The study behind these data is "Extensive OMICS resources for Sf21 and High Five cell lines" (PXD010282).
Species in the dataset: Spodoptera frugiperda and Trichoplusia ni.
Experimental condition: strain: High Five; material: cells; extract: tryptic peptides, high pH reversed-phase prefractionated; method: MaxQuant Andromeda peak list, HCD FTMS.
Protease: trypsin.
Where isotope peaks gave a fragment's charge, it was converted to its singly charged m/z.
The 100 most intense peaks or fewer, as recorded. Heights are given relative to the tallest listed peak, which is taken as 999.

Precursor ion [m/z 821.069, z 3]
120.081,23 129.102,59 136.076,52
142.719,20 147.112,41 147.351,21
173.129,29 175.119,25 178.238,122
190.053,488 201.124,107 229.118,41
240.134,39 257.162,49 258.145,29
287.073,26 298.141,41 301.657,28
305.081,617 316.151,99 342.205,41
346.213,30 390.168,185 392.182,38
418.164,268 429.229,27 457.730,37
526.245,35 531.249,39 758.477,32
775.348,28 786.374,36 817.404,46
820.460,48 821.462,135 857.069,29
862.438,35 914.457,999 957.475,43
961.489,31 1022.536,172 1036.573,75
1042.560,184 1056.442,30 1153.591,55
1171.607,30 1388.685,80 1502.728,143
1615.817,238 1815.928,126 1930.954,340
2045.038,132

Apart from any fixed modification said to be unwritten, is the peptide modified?
Yes; acetylation on the N-terminus and oxidation on M1.

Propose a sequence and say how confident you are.
(+42.01)-M(+15.99)DLLDSILNSMQKPPSASEAQK - confident

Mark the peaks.
147.112 y1; 346.213 y3; 817.404 y8; 914.457 y9; 457.730 y9(2+); 1042.560 y10; 1388.685 y13; 1502.728 y14; 1615.817 y15; 1815.928 y17; 1930.954 y18; 1022.536 y19(2+); 190.053 b1; 305.081 b2; 418.164 b3; 531.249 b4; 129.102 y1-18; 257.162 y2-18; 258.145 y2-17; 1153.591 y11-17; 957.475 y18-17(2+); 287.073 b2-18; 390.168 a3; 173.129 SI-28 internal; 201.124 SI internal; 229.118 DL internal; 298.141 LDS-18 internal; 316.151 LDS internal; 342.205 DLL internal

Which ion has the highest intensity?
m/z 914.457 = y9; the last 9 residues (PPSASEAQK), charge 1+.

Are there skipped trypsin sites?
None present.